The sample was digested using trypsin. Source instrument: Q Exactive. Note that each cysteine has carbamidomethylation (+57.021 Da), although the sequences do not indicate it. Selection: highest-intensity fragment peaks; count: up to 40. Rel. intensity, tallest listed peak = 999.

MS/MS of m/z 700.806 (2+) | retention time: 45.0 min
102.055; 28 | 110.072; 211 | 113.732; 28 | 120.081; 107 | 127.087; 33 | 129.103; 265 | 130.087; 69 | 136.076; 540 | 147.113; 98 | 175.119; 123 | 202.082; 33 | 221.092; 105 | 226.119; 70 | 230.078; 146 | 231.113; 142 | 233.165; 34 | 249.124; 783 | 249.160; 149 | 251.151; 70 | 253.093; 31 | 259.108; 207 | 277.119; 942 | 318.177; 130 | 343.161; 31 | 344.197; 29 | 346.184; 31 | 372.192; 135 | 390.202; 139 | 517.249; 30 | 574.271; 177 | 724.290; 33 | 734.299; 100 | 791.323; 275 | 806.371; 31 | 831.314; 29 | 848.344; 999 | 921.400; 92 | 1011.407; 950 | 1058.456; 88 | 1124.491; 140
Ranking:
  EFIYGGCGGNGNR - near certain, 99%
Modified residues: only the fixed ones
Molecular formula: C58H85N19O20S
Calculated mass: 1399.5939 Da
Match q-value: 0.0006
Order not shown by the fragments: E1-F2, G9-N10, G11-N12
Annotated peaks: 848.344 (y9), 1011.407 (y10), 277.119 (b2), 249.124 (a2), 136.076 (immonium Y), 791.323 (y8), 259.108 (b2-18), 574.271 (y6), 1124.491 (y11), 390.202 (b3), 372.192 (b3-18), 175.119 (y1), 120.081 (immonium F), 221.092 (int(YG)), 734.299 (y7), 346.184 (y3), 517.249 (y5), 831.314 (y9-17), 102.055 (a1)